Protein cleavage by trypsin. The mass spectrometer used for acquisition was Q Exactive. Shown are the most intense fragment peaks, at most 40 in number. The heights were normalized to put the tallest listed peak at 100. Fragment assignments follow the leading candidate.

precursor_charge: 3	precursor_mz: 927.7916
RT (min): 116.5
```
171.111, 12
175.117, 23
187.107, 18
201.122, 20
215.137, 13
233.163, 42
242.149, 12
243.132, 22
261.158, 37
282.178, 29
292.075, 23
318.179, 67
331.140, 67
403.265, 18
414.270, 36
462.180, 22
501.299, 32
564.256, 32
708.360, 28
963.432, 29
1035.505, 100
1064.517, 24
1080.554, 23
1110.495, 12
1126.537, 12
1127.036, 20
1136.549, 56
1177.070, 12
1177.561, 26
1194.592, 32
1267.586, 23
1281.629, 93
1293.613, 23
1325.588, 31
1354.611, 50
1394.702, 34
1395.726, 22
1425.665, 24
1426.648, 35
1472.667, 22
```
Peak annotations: 414.270 (y4) | 501.299 (y5 +S) | 1126.537 (y21 2+) | 1177.070 (y22 2+ +T) | 187.107 (b2 +VS) | 242.149 (y5-H2O 2+) | 282.178 (b3-H2O) | 1293.613 (b13-H2O) | 1127.036 (y21 2+ iso1)
Peptide matches:
* VSLETGMTQLGGHC[Carbamidomethyl]IYYALADSPLGK | uncertain, 60%